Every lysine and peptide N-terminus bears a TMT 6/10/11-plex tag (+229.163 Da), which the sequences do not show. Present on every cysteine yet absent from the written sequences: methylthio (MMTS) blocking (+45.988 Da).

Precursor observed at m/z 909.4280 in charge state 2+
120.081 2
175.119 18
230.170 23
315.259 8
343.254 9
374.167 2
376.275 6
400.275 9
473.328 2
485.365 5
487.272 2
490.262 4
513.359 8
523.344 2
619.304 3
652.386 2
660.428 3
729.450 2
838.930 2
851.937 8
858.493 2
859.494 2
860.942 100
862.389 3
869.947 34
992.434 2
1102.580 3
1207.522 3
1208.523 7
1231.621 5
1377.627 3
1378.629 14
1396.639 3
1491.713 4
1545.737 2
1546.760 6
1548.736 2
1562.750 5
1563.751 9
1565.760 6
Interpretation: IGIFS[Phospho]ENEEVTDR [99%]
PTMs: phosphorylation on S5 | Formula: C72[13C]4H122N18[15N]O30P | Theoretical neutral mass: 1816.8447 Da | Precursor mass error: -1.8 ppm | Cleavages seen: 8 of 12 | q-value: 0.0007 | Protein match: Sarcoplasmic/endoplasmic reticulum calcium ATPase 1 (Atp2a1, Q8R429) | Protein positions: 639-651
Annotation: 175.119 y1, 490.262 y4, 619.304 y5, 862.389 y7, 343.254 b1, 400.275 b2, 513.359 b3, 660.428 b4, 374.167 y3-NH3, 1207.522 y10-H3PO4, 1377.627 y12-H3PO4, 729.450 b5-H3PO4, 858.493 b6-H3PO4, 315.259 a1, 485.365 a3, 120.081 imm(F), 230.170 intact tag

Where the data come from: The sample comes from Mus musculus. Experimental condition: strain: C57BL/6J; material: quadriceps muscle; extract: TiO2 phosphopeptide enrichment (acetyl-lysine flow-through); sex: female; mixed groups: young, aged, aged + Corylin, pooled reference. The proteins had been digested by trypsin. MS used: Orbitrap Fusion Lumos.